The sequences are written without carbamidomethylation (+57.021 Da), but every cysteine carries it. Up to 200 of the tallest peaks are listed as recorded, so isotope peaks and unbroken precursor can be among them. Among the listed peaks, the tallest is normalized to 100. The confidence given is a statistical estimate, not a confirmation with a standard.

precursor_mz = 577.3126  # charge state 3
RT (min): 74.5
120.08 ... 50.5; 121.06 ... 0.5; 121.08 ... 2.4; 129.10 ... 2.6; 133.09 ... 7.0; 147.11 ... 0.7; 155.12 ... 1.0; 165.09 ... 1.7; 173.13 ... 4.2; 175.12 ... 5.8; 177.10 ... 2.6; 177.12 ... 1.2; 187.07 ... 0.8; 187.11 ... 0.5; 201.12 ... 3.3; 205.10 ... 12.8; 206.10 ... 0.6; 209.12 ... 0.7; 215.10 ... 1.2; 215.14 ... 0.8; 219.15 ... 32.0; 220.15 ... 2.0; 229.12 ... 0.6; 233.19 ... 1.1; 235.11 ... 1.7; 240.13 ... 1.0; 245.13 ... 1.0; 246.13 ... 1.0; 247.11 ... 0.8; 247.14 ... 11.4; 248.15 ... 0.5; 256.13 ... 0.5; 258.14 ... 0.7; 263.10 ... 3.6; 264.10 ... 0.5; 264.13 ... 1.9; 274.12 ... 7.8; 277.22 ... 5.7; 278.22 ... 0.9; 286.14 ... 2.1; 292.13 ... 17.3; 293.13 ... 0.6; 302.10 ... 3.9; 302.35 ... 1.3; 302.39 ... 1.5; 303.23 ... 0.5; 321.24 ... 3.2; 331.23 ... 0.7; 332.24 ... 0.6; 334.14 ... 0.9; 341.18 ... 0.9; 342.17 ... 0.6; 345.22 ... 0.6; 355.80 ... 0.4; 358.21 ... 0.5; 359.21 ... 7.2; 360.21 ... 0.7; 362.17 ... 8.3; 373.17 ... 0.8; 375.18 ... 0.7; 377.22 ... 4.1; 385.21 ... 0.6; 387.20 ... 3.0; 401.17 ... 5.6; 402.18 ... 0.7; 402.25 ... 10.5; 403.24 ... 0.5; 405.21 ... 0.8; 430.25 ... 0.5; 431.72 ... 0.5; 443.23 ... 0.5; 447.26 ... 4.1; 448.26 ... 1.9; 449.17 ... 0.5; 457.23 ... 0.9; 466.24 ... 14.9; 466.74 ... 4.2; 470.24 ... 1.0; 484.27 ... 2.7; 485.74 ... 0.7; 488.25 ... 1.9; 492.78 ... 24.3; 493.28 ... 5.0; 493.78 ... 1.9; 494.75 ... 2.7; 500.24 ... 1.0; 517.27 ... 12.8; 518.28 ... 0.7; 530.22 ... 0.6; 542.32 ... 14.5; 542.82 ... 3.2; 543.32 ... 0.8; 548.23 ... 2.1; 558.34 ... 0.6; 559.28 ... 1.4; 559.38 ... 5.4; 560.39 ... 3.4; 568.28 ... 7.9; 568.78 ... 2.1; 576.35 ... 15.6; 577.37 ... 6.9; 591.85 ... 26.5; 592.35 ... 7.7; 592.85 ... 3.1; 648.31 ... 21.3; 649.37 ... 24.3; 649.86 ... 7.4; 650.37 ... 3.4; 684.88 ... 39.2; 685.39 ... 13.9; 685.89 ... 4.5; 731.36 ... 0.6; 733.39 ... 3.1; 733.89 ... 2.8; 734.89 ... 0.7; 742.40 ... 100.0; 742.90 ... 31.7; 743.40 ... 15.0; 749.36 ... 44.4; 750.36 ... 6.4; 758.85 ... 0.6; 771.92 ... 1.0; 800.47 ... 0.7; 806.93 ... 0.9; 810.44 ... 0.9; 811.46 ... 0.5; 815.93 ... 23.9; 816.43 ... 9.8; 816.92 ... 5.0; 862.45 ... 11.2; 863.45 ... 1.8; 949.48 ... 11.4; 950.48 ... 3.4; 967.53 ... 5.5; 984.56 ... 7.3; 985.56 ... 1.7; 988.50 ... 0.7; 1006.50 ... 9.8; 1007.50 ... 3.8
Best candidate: VFDADVVPASGELVRR
Estimated confidence: confident
Runners-up: nothing close
Calculated monoisotopic mass: 1728.9159 Da
Mass error: +0.1 ppm
Bonds covered: 8 of 15
Organism: Homo sapiens
What each peak is: 175.12 = y1; 984.56 = y9; 492.78 = y9^2+; 542.32 = y10^2+; 591.85 = y11^2+; 649.37 = y12^2+; 684.88 = y13^2+; 742.40 = y14^2+; 815.93 = y15^2+; 247.14 = b2; 362.17 = b3; 548.23 = b5; 967.53 = y9-NH3; 484.27 = y9-NH3^2+; 733.39 = y14-H2O^2+; 806.93 = y15-H2O^2+; 530.22 = b5-H2O; 219.15 = a2; 187.07 = internal DA; 187.11 = internal DV-CO; 215.10 = internal DV; 235.11 = internal FD-CO; 256.13 = internal PAS; 263.10 = internal FD; 286.14 = internal ADV; 302.10 = internal DAD; 334.14 = internal FDA; 401.17 = internal DADV; 120.08 = imm. F; 121.08 = imm. F iso1; 220.15 = a2 iso1; 248.15 = b2 iso1; 264.10 = internal FD iso1; 493.28 = y9^2+ iso1; 493.78 = y9^2+ iso2; 542.82 = y10^2+ iso1; 543.32 = y10^2+ iso2; 592.35 = y11^2+ iso1; 592.85 = y11^2+ iso2; 649.86 = y12^2+ iso1; 650.37 = y12^2+ iso2; 685.39 = y13^2+ iso1; 685.89 = y13^2+ iso2; 733.89 = y14-H2O^2+ iso1; 742.90 = y14^2+ iso1; 743.40 = y14^2+ iso2; 816.43 = y15^2+ iso1; 985.56 = y9 iso1
Probably mixed in: FGSLTMDGGLR (2+), giving 205.10 = b2; 292.13 = b3; 345.22 = y3; 402.25 = y4; 405.21 = b4; 517.27 = y5; 648.31 = y6; 749.36 = y7; 862.45 = y8; 949.48 = y9; 1006.50 = y10

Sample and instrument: organism=Homo sapiens. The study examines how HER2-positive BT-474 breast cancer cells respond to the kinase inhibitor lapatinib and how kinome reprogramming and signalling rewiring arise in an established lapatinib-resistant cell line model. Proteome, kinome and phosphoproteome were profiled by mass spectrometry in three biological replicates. Experimental condition: material: cultured breast cancer cells. The proteins were cleaved with trypsin. Fragmented by HCD.